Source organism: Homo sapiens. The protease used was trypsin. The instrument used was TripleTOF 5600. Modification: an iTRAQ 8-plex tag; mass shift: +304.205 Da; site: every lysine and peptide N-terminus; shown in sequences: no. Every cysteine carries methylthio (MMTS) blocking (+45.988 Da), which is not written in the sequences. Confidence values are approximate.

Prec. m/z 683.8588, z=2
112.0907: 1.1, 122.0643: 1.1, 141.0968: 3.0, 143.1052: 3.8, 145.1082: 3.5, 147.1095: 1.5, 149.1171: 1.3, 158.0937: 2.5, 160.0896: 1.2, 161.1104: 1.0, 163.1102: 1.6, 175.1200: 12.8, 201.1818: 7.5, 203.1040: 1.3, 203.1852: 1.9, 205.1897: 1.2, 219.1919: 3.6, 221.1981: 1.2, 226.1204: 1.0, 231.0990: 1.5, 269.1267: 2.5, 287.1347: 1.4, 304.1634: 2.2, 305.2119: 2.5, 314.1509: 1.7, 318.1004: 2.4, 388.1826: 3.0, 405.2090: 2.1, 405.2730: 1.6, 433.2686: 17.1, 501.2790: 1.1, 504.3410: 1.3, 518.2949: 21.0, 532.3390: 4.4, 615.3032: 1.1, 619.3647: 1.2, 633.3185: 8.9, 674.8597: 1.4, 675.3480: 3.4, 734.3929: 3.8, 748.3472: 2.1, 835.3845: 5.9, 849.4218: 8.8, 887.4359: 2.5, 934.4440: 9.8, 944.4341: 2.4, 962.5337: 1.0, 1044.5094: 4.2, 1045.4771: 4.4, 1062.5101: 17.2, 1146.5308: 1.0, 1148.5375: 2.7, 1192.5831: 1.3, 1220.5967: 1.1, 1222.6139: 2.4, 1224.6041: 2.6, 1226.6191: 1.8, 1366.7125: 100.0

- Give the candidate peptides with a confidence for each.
  * QVSDDLTER 99%

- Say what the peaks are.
  precursor = 1366.7125, y4 = 518.2949, b1 = 433.2686, y1 = 175.1200, y8 = 934.4440, y5 = 633.3185, b5 = 849.4218, y7 = 835.3845, b2 = 532.3390, b4 = 734.3929, precursor-NH3²⁺ = 675.3480, y3-NH3 = 388.1826, tag ion = 305.2119, y1-NH3 = 158.0937, y2 = 304.1634, y6 = 748.3472, y3 = 405.2090, a1 = 405.2730, y2-NH3 = 287.1347, precursor-H2O²⁺ = 674.8597, a2 = 504.3410, b8 = 1192.5831, b3 = 619.3647, y5-H2O = 615.3032

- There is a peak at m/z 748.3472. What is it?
  The ion y6 gives the peak at m/z 748.3472; it corresponds to the last 6 residues (DDLTER), charge 1+.

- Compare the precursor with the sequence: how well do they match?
  Calculated m/z 683.8594 implies an error of -0.9 ppm.

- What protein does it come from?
  Prohibitin 1 (PHB1, P35232), residues 149 to 157.